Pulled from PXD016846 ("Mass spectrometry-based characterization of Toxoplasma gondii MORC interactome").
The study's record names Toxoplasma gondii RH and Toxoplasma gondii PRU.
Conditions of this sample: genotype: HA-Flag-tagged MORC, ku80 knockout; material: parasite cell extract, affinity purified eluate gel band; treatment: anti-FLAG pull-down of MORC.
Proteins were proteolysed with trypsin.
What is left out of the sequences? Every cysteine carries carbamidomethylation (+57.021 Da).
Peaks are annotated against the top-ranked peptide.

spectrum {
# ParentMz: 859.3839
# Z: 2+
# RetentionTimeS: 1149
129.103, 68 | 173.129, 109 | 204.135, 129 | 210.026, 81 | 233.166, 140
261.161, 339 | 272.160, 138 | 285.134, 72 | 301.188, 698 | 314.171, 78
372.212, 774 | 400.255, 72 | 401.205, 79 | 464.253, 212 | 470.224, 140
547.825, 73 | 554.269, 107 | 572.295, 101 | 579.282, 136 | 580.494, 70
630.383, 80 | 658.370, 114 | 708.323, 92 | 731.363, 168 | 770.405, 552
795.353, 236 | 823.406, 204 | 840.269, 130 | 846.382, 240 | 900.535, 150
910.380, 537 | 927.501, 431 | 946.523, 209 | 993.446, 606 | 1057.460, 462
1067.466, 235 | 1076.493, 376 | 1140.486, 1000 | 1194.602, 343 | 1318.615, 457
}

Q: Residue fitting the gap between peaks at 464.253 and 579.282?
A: gap=115.029; residue=aspartate (D); residue mass=115.027

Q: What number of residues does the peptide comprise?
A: Residue count: 15.

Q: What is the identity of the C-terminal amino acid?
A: Residue: lysine (K).

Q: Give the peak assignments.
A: 464.253 is y_4, 579.282 is y_5, 708.323 is y_6, 795.353 is y_7, 910.380 is y_8, 272.160 is b_3, 401.205 is b_4, 129.103 is y_1-18, 400.255 is y_4-64, 846.382 is y_8-64, 993.446 is y_9-64, 1140.486 is y_10-64, 173.129 is a_2

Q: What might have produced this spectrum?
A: {"SLAELM[Oxidation]FDSEDAM[Oxidation]VK": 0.99}

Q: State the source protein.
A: Chaperone clpB 1 protein, putative (BN1205_055550, A0A0F7USX6, Toxoplasma gondii), residues 783 to 797 (shared; other genes: 1).